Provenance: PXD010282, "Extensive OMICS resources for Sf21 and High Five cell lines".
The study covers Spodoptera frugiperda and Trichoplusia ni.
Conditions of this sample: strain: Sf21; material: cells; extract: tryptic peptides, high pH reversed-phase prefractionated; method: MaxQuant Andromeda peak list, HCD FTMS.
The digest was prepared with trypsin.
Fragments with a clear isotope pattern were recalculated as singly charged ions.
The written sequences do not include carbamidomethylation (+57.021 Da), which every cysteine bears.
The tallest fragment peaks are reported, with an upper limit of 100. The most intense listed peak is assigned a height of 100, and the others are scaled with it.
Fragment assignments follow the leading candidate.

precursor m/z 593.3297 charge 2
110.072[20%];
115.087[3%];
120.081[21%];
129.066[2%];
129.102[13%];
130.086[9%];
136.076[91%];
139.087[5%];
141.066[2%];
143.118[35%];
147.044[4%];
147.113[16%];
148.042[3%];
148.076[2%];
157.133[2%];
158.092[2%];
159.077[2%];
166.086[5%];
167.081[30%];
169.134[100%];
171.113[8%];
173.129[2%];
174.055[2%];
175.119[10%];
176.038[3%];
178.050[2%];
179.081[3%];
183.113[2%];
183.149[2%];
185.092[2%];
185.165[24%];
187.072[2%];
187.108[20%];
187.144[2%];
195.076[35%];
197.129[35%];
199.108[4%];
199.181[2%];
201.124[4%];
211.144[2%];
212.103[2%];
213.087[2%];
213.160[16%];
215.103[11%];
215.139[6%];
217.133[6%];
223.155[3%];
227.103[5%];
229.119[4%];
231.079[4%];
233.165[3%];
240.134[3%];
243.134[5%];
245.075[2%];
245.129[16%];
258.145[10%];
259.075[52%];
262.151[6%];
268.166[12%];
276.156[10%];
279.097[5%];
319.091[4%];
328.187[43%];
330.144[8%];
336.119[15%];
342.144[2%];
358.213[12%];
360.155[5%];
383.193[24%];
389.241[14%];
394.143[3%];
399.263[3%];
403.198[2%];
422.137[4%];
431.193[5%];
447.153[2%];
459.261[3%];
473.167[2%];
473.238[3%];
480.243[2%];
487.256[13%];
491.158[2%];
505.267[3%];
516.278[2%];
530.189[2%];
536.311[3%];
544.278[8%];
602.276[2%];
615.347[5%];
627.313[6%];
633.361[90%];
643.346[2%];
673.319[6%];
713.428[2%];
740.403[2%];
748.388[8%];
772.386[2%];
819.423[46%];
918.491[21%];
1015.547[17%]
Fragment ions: 633.361 is y5 | 819.423 is y7 | 143.118 is a2 | 383.193 is internal-PVAD | 120.081 is imm. F | 918.491 is y8 | 1015.547 is y9 | 147.113 is y1 | 389.241 is y3 | 487.256 is internal-PFLE | 129.102 is y1-H2O | 358.213 is internal-PFL | 268.166 is b3 | 276.156 is y2 | 258.145 is y2-H2O | 130.086 is y1-NH3 | 748.388 is y6 | 171.113 is b2 | 627.313 is internal-PVADPF | 360.155 is internal-DPF | 431.193 is internal-ADPF | 615.347 is y5-H2O | 536.311 is y4 | 473.238 is internal-DPFL | 480.243 is internal-PVADP
Possible sequences:
1. GLPVADPFLEK | 99%
Mods: none
Precursor error: +0.6 ppm
Backbone bonds with an ion: 9 of 10
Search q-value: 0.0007
Measured neutral mass: 1184.645 Da
Order taken from the database: G1-L2